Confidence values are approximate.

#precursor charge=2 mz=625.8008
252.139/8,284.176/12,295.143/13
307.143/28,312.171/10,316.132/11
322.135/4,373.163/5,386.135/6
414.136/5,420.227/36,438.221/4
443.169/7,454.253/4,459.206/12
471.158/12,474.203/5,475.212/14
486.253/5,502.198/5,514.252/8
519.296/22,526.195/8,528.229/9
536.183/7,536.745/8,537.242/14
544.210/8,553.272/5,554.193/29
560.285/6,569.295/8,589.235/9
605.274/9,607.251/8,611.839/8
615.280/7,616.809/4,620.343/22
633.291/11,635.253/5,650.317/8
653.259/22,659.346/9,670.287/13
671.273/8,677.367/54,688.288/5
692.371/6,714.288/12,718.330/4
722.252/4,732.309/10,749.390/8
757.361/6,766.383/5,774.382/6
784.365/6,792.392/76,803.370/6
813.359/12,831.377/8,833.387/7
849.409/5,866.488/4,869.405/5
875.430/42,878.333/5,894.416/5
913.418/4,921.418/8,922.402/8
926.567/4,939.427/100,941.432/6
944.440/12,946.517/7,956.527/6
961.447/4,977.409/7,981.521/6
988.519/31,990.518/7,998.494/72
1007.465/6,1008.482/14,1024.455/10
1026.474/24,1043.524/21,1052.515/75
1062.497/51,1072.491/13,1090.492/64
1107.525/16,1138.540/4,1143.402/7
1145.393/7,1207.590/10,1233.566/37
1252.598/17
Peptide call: (+27.99)-WLMDGTVLC(+57.02)K
Match confidence: 90%
Runners-up: -
Chemical formula: C55H87N13O16S2 | Precursor mass error: +2.8 ppm | Explained intensity: 21%
What each peak is: 307.143 y2, 420.227 y3, 459.206 b3, 519.296 y4, 620.343 y5, 677.367 y6, 714.288 b6-H2O, 732.309 b6, 774.382 y7-H2O, 792.392 y7, 803.370 a7, 813.359 b7-H2O, 831.377 b7

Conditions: Species of origin: Mus musculus. Sample details: extract: BONCAT-labelled protein enrichment (DBCO beads). Protease for the digest: trypsin. For these measurements the instrument was timsTOF Pro.